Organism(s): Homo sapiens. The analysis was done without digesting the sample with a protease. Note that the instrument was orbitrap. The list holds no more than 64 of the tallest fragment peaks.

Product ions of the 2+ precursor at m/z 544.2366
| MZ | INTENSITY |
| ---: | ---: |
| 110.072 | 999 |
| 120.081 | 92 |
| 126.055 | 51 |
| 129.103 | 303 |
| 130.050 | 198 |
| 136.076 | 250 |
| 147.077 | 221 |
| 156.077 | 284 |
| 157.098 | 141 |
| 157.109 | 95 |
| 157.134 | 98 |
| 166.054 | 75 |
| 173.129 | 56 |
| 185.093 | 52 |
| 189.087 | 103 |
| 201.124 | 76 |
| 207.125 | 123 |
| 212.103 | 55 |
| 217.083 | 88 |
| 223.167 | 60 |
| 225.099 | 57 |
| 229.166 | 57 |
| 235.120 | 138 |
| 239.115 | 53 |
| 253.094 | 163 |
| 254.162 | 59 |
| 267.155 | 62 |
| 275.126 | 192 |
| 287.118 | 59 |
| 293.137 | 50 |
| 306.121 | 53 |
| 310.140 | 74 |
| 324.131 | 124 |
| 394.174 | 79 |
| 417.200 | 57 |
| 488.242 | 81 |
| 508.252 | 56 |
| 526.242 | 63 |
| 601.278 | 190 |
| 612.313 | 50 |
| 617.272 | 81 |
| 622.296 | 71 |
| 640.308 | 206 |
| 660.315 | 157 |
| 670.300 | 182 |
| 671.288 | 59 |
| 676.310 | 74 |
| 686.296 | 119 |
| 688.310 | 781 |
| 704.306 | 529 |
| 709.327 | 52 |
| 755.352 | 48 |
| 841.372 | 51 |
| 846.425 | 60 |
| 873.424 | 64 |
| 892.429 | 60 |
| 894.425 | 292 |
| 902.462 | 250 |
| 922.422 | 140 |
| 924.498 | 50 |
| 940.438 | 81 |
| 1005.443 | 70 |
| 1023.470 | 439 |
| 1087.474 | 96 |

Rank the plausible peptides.
RPMSESPHM[+15.9949] (0.98)

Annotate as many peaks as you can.
imm H = 110.072, y1 = 166.054, y2-CH4SO = 239.115, b2 = 254.162, b5 = 601.278, a6 = 660.315, b6-H2O = 670.300, b6-NH3 = 671.288, b6 = 688.310, a8 = 894.425, b8 = 922.422, parent = 1087.474

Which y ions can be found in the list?
y1.

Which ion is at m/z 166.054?
Ion y1 is the peak at m/z 166.054: the last residue (M), charge 1+.

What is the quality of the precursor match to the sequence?
Error in ppm: 0.0 (calculated m/z 544.2366).

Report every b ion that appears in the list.
b2, b5, b6 and b8.